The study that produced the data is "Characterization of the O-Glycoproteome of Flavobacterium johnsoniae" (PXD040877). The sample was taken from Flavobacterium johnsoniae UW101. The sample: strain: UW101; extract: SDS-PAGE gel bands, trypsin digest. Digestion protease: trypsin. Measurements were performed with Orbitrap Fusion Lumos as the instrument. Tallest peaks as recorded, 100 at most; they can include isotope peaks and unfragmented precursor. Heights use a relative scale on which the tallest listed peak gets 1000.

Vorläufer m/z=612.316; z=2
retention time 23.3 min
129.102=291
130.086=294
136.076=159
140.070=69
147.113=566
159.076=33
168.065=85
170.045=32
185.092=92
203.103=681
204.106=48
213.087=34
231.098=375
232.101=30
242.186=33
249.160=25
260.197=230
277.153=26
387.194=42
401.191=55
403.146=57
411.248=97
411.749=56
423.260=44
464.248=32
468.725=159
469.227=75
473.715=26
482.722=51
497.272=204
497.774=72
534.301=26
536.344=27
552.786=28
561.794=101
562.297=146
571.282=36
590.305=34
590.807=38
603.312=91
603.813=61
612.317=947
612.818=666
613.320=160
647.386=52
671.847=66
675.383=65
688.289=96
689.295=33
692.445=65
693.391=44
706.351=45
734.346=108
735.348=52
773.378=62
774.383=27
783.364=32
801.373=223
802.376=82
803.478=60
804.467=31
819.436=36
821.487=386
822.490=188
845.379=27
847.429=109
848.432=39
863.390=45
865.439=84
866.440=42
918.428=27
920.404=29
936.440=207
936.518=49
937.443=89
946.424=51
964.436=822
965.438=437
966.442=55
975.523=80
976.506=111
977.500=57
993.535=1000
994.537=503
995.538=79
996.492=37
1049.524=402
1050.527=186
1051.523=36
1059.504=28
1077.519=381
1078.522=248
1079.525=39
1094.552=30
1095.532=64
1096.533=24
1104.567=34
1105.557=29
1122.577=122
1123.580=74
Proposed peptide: TEGDERLYIK (99%)
Molecular formula: C53H86N14O19 | Calculated monoisotopic mass: 1222.6194 Da | Backbone bonds with an ion: 9 of 9 | Protein match: Hypothetical lipoprotein (Fjoh_0823, A5FLQ8) | Protein positions: 340-349 | Protein's organism: Flavobacterium johnsoniae | Precursor neutral mass: 1222.617 Da | Order not fixed by the main ion series: none
Annotation: 993.535 is y8, 612.317 is p 2+, 964.436 is b8, 203.103 is a2, 612.818 is p 2+ M+1, 147.113 is y1, 994.537 is y8 M+1, 965.438 is b8 M+1, 1049.524 is a9, 821.487 is y6, 1077.519 is b9, 231.098 is b2, 130.086 is y1-NH3, 129.102 is y1-H2O, 1078.522 is b9 M+1, 260.197 is y2, 801.373 is b7, 936.440 is a8, 497.272 is y8 2+, 822.490 is y6 M+1, 1050.527 is a9 M+1, 613.320 is p 2+ M+2, 136.076 is Y immonium, 562.297 is int(ERLY), 1122.577 is y9, 976.506 is y8-NH3, 561.794 is y9 2+, 411.248 is y6 2+, 688.289 is b6, 603.312 is p-H2O 2+, 937.443 is a8 M+1, 802.376 is b7 M+1, 975.523 is y8-H2O, 995.538 is y8 M+2, 1123.580 is y9 M+1, 497.774 is y8 2+ M+1, 692.445 is y5, 773.378 is a7, 603.813 is p-H2O 2+ M+1, 803.478 is y6-H2O, 977.500 is y8-NH3 M+1, 403.146 is b4, 411.749 is y6 2+ M+1, 401.191 is b7 2+, 966.442 is b8 M+2, 482.722 is b8 2+, 946.424 is b8-H2O, 936.518 is y7, 204.106 is a2 M+1, 423.260 is y3, 1079.525 is b9 M+2, 1051.523 is a9 M+2, 213.087 is b2-H2O, 1104.567 is y9-H2O, 689.295 is b6 M+1, 242.186 is y2-H2O, 783.364 is b7-H2O, 804.467 is y6-NH3, 232.101 is b2 M+1, 1059.504 is b9-H2O, 552.786 is y9-H2O 2+, 774.383 is a7 M+1, 536.344 is y4, 473.715 is b8-H2O 2+, 277.153 is int(LY), 249.160 is int(LY-CO)